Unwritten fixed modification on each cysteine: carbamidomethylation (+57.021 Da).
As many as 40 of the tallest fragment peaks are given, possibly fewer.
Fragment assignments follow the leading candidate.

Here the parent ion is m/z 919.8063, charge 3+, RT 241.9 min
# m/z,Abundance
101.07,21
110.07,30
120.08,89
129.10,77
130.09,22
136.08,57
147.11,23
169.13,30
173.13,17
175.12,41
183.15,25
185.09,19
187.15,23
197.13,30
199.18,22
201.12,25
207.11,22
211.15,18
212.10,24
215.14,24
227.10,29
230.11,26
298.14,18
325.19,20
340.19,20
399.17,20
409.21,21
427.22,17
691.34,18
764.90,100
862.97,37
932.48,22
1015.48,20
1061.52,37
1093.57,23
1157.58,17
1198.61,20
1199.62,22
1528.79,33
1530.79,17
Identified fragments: y1 175.12; y5 691.34; y7 932.48; y8 1061.52; y12 1528.79; y12^2 764.90; y14^2 862.97; y19^2 1157.58; b2 230.11; b2-H2O 212.10; b3-H2O 325.19; b4-NH3 427.22; b9-H2O 1015.48; a1 101.07; internal LEP 340.19
Peptide: QTLTESMLEPVPELKEQIQAWMR [90%]
Modifications: none; Elemental formula: C121H197N31O38S2; Backbone bonds with an ion: 8 of 22; Measured neutral mass: 2756.397 Da

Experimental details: Species of origin: Homo sapiens. Experimental condition: material: cell line; strain: IOSE397. The peptides result from digestion with trypsin. How were the ions fragmented? By HCD.